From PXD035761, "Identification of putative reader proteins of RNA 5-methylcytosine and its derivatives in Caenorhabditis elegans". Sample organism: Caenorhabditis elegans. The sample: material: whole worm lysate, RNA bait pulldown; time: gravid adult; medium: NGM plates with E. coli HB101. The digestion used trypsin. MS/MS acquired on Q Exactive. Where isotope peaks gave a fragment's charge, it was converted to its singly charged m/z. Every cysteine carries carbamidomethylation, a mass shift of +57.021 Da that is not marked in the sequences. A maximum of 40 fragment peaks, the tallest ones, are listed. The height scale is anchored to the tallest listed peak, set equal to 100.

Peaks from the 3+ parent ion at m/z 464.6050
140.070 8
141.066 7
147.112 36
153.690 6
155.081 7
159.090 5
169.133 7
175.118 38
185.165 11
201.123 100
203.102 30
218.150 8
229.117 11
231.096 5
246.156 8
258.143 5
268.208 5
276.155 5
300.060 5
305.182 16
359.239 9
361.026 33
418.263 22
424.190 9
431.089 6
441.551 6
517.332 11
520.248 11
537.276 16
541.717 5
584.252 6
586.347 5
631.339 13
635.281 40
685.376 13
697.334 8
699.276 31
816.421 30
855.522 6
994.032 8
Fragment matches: y1 +K 147.112; y2 +A 218.150; y3 +S 305.182; y4 +I 418.263; y5 +V 517.332; y9 855.522; b4 424.190; b5 +I 537.276; y2-NH3 201.123; b2-H2O 141.066; b5-NH3 520.248
Potential peptides:
#1 ASQHIPGALVISAK [99%]
Formula: C62H106N18O18
Calculated monoisotopic mass: 1390.7932 Da
Error: -0.1 ppm
Intensity explained: 40%
Backbone bonds with an ion: 7 of 13
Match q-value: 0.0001
From protein: Tyrosine-protein phosphatase non-receptor type ptp-2 (ptp-2, G5EC24)
Protein positions: 160-173
Taxon: Caenorhabditis elegans
Observed mass: 1390.793 Da
Order not shown by the fragments: A1-H4, P6-L9